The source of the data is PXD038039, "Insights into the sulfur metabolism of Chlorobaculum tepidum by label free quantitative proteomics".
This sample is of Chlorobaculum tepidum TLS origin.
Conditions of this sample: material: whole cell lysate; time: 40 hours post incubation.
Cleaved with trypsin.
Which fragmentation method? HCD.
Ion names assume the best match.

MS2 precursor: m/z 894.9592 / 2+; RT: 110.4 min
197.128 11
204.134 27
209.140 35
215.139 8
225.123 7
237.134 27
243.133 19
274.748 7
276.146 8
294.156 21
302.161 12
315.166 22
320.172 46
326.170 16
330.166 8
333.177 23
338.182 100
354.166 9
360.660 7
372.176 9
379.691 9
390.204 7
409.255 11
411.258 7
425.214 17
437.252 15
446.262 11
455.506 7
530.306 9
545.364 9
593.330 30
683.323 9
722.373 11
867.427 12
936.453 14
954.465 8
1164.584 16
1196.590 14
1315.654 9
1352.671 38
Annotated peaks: b3 = 338.182, b3-H2O = 320.172, y14 = 1352.671, int. HV-CO = 209.140, y5 = 593.330, y2 = 204.134, int. HV = 237.134, y3 = 333.177, y3-H2O = 315.166, int. LE = 243.133, b10-H2O(2+) = 425.214, y12 = 1164.584, b4 = 437.252, b11-H2O = 936.453, b13 = 1196.590, b10 = 867.427, y4 = 446.262, y6 = 722.373, a4 = 409.255, int. LE-CO = 215.139, b11 = 954.465, int. SLE = 330.166, int. LEF = 390.204, int. LE-H2O = 225.123
ID: VTHVSTGGGASLEFLEGK [high]
Modifications: none
Theoretical neutral mass: 1787.9054 Da
Matched intensity: 77%
Precursor neutral mass: 1787.904 Da
Residues the ladder does not order: V1-H3, S5-T6, G7-A10, G17-K18